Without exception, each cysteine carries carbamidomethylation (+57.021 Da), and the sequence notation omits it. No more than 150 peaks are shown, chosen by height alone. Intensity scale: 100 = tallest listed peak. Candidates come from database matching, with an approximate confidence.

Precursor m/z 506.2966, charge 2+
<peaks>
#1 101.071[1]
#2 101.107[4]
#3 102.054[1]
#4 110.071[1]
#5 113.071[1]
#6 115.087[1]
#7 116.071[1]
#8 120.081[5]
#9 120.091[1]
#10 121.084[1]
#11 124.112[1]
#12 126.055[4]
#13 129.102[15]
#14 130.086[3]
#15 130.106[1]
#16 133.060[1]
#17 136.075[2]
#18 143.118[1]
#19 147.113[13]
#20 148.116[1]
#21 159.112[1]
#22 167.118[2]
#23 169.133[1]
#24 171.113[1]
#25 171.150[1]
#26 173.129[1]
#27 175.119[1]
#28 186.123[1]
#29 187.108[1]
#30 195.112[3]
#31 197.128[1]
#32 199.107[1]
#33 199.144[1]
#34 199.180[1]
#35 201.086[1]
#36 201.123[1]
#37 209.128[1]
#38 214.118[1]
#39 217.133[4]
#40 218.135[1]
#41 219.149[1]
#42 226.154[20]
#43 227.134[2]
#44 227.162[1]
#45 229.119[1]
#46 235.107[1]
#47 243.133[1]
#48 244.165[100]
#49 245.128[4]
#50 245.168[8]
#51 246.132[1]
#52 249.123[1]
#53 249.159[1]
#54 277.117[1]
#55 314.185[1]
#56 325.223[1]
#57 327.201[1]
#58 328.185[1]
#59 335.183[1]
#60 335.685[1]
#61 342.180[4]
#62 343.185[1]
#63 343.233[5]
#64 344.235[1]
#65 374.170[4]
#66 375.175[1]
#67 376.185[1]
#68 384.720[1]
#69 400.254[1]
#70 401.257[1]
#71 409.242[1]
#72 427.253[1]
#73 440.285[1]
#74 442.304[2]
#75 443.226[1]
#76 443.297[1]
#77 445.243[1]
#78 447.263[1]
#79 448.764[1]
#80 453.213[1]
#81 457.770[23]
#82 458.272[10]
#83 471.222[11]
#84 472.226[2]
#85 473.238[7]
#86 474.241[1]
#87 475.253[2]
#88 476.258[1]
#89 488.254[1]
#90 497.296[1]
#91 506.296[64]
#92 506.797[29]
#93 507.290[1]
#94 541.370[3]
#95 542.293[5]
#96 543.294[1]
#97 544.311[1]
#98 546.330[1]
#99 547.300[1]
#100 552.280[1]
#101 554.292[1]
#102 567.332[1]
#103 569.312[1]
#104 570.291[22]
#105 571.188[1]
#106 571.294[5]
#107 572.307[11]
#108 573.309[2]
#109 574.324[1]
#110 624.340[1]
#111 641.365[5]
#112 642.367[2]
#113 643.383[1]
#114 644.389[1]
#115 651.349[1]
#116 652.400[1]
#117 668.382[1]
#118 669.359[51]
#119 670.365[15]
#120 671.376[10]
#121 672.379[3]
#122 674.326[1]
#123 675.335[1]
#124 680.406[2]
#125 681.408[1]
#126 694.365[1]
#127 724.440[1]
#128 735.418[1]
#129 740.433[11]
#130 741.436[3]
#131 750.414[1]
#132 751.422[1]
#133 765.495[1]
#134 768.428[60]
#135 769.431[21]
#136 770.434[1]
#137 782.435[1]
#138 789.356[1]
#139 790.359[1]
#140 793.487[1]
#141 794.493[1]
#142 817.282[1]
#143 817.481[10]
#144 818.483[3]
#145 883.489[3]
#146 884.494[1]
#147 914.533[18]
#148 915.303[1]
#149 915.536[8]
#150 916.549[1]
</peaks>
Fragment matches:
ion	m/z
y_2	244.165
p(2+)	506.296
b_7	768.428
b_6	669.359
p(2+) 13C	506.797
y_8(2+)	457.770
b_5	570.291
b_7 13C	769.431
y_2-H2O	226.154
y_8	914.533
y_1-H2O	129.102
b_6 13C	670.365
y_1	147.113
b_4	471.222
int(PFEVV)	572.307
a_7	740.433
int(PFEVVV)	671.376
y_7	817.481
y_8(2+) 13C	458.272
y_8 13C	915.536
y_2 13C	245.168
int(PFEV)	473.238
a_6	641.365
y_3	343.233
F immonium	120.081
b_5 13C	571.294
a_5	542.293
int(PFE)	374.170
int(PF-CO)	217.133
K immonium	101.107
int(PF)	245.128
b_3	342.180
a_7 13C	741.436
y_7 13C	818.483
b_2	195.112
y_5	541.370
int(PFEVVV) 13C	672.379
y_1-NH3	130.086
int(PFEVV) 13C	573.309
int(FEVV)	475.253
a_2	167.118
a_6 13C	642.367
b_4 13C	472.226
y_4	442.304
int(FEV)	376.185
int(PFEV) 13C	474.241
E immonium	102.054
int(VP)	197.128
int(FE)	277.117
int(EVV)	328.185
b_6-H2O	651.349
b_7-H2O	750.414
int(EVVV)	427.253
a_4	443.226
int(VV)	199.144
int(PFE) 13C	375.175
int(FE-CO)	249.123
a_5 13C	543.294
b_5-H2O	552.280
y_7(2+)	409.242
int(VP-CO)	169.133
a_3	314.185
y_6-H2O	652.400
y_1-H2O 13C	130.106
b_3 13C	343.185
b_7 13C2	770.434
y_1 13C	148.116
int(EV-CO)	201.123
b_4-H2O	453.213
y_3-H2O	325.223
p-H2O(2+)	497.296
y_3 13C	344.235
int(VV-CO)	171.150
int(EV)	229.119
int(PF) 13C	246.132
int(FEVV) 13C	476.258
F immonium 13C	121.084
int(PF-CO) 13C	218.135
y_8-H2O(2+)	448.764
b_7-H2O 13C	751.422
Matches:
1) PPFEVVVPK | very high, 99%
Precursor mass error: -1.4 ppm; Intensity explained: 92%; Cleavages seen: 8 of 8; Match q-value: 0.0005; Precursor neutral mass: 1010.579 Da; Stretches of unproven order: none

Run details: Cleavage enzyme: trypsin. Instrument used: Orbitrap Exploris 480. Fragmentation used: HCD.